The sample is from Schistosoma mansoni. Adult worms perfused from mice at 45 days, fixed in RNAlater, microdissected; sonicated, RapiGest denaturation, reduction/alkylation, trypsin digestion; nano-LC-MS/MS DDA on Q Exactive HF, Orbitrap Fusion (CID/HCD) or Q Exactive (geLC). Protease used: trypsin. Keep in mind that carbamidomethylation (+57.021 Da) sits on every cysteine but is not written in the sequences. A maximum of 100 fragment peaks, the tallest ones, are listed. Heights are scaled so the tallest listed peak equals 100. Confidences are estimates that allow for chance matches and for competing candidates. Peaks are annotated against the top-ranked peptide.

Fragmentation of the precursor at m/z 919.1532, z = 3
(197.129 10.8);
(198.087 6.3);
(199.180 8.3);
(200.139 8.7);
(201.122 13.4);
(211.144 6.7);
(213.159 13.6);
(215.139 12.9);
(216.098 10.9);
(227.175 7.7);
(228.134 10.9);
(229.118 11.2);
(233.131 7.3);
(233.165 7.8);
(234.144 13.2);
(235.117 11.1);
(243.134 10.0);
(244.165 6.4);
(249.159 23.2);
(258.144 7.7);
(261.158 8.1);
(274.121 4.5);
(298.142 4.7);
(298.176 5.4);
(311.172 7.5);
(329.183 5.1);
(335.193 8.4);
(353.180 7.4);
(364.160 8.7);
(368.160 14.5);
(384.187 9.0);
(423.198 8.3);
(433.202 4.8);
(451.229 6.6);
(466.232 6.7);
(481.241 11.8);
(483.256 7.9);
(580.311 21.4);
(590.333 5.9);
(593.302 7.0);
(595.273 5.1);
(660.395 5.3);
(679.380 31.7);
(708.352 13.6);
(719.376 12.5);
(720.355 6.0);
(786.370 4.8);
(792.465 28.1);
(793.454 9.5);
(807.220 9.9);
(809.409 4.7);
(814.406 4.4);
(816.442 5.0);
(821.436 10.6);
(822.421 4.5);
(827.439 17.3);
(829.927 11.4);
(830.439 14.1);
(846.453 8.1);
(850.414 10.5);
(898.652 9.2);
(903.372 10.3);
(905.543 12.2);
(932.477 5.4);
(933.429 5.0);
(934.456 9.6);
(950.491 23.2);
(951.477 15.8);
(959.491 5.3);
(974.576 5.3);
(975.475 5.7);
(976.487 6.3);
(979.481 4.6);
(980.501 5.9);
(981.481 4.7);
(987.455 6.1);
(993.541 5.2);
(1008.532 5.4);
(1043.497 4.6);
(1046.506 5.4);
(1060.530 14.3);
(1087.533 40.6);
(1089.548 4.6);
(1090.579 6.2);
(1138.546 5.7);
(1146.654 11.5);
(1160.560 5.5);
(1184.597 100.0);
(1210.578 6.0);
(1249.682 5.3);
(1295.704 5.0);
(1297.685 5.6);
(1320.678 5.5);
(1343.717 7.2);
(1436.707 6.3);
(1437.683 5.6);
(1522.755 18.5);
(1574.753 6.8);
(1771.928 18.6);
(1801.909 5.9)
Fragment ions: {"234.144": "y2", "249.159": "a2", "298.142": "y5++", "311.172": "int TQV-H2O", "329.183": "int TQV", "335.193": "y3", "353.180": "int PPGT", "364.160": "int PHE", "384.187": "int PGTQ", "466.232": "y4", "481.241": "int PPGTQ", "483.256": "int PGTQV", "580.311": "int PPGTQV", "595.273": "y5", "708.352": "y6", "719.376": "int PHEILE", "821.436": "y7", "932.477": "y8-H2O", "950.491": "y8", "959.491": "b18-NH3++", "1087.533": "y9", "1184.597": "y10", "1574.753": "y14"}
Candidates:
  YLPPGTQVVLLSATMPHEILEMTSK (prob. 90%)
Elemental formula: C124H203N29O37S2
Theoretical neutral mass: 2754.4336 Da
Precursor error: +1.5 ppm
Explained intensity: 35%
Cleavages seen: 10 of 24
Protein: RNA helicase (G4VEF4)
Taxon: Schistosoma mansoni
Order taken from the database: Y1-L11, S12-M15, S24-K25